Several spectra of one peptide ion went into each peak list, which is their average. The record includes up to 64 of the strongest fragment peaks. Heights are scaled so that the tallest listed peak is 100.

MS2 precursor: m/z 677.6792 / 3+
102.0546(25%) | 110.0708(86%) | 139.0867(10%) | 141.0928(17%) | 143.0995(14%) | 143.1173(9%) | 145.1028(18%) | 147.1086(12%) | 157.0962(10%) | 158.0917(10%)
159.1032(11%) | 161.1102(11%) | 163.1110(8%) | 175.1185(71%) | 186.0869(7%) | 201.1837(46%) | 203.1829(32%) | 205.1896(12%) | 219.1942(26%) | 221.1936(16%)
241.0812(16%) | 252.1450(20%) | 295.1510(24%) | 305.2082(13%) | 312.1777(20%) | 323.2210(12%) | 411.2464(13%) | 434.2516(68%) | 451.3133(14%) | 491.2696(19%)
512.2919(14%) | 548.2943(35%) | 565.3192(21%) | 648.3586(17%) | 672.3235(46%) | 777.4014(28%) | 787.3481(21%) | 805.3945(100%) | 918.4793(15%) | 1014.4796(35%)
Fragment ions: y1+ +R (175.1185), y2+ +H (312.1777), y3+ +V (411.2464), y4+ +T (512.2919), y5+ +C[+57.0215] (672.3235), y6+ +D (787.3481), y9+ +GGL (1014.4796), b1+ +[+304.2054]-E (434.2516), b2+ +G (491.2696), b3+ +G (548.2943), b5+ +QE (805.3945), b6+ +L (918.4793), y1-NH3+ (158.0917), y2-NH3+ (295.1510), a5+ (777.4014), int VG (157.0962), int GQ (186.0869), imm(E) (102.0546), imm(H) (110.0708), intact tag (305.2082)
Hits:
1. [+304.2054]-EGGQELVGGLDC[+57.0215]TVHR - 99%
Mods: an iTRAQ 8-plex tag on the N-terminus and carbamidomethylation on C12
Formula: C77[13C]7H139N26[15N]O29S
Matched intensity: 66%
Bond coverage: 12 of 15
Protein's organism: Arabidopsis thaliana
Order not fixed by the main ion series: Q4-E5, G8-L10

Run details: Species sampled: Arabidopsis thaliana. Precursor fragmentation: HCD.